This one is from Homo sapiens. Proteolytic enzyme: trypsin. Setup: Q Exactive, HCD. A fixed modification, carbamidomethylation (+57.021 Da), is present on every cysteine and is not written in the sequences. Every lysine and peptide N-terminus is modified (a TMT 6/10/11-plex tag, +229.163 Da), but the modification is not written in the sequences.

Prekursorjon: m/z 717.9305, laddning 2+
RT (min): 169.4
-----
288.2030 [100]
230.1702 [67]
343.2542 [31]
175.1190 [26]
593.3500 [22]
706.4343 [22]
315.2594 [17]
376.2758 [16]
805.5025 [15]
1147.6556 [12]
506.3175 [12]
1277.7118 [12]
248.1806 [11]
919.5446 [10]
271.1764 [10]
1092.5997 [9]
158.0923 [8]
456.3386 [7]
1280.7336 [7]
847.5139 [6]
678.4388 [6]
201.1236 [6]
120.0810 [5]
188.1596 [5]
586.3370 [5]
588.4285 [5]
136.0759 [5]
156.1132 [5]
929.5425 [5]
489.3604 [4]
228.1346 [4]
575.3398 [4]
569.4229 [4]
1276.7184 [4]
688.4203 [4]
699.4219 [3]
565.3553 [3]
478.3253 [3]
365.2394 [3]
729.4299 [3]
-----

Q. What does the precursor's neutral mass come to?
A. The expression (m/z − 1.00728) × 2 evaluates to 1433.846 Da.

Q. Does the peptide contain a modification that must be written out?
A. No.

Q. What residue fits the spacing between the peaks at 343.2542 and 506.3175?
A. The peaks are 163.0633 apart, matching tyrosine (Y) with residue mass 163.0633.

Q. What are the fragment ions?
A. 136.0759 -> immonium Y, 158.0923 -> y1-NH3, 175.1190 -> y1, 201.1236 -> SL internal, 228.1346 -> NL internal, 230.1702 -> whole tag, 271.1764 -> y2-NH3, 288.2030 -> y2, 315.2594 -> a1, 343.2542 -> b1, 478.3253 -> a2, 506.3175 -> b2, 565.3553 -> a3, 575.3398 -> b3-H2O, 593.3500 -> b3, 678.4388 -> a4, 688.4203 -> b4-H2O, 706.4343 -> b4, 729.4299 -> y6, 805.5025 -> b5, 919.5446 -> b6, 929.5425 -> y8, 1092.5997 -> y9, 1147.6556 -> b8

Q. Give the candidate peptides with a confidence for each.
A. LYSLVNLDLR
Certainty: 99%